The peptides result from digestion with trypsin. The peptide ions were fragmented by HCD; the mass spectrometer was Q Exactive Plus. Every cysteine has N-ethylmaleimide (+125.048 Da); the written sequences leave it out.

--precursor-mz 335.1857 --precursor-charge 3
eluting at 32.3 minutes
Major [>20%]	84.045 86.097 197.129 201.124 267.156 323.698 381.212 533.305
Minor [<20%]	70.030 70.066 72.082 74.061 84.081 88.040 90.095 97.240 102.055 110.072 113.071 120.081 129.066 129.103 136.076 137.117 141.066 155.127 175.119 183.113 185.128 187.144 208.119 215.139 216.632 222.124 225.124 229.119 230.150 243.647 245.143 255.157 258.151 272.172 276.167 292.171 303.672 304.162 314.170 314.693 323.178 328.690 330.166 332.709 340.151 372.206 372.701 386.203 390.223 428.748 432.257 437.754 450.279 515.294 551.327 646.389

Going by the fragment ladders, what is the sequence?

The precursor sits at m/z 335.1857 with charge 3+, so the neutral mass is 1002.535 Da.

y ladder (C-terminus first), start = water + proton (19.018):
y1 175.119: +156.101 = R
y2 304.162: +129.043 = E
y3 432.257: +128.095 = K
y4 533.305: +101.048 = T
y5 646.389: +113.084 = L/I
MH+ - last y ion: 357.15 = an unresolved gap

That gives [357.15 Da]LTKER; these steps do not settle the rest. L = Leu or Ile.

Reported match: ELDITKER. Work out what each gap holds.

ELD accounts for the 357.15 gap (calc. 357.154).
Its calculated mass is 1002.535 Da, and the precursor gives 1002.535.

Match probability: 99%
Peak annotations: immonium T 74.061, immonium E-H2O 84.045, immonium K-NH3 84.081, immonium L/I 86.097, immonium D 88.040, a1 102.055, y1 175.119, int. LD-CO 201.124, y3-NH3²⁺ 208.119, a2 215.139, y3²⁺ 216.632, b2-H2O 225.124, int. LD 229.119, int. TK 230.150, y4-H2O²⁺ 258.151, y4²⁺ 267.156, y7³⁺ 292.171, y2 304.162, y5-H2O²⁺ 314.693, y5²⁺ 323.698, a3 330.166, b3-H2O 340.151, y6-H2O²⁺ 372.206, y6-NH3²⁺ 372.701, y6²⁺ 381.212, y7-H2O²⁺ 428.748, y3 432.257, y7²⁺ 437.754, y4-H2O 515.294, y4 533.305, y5 646.389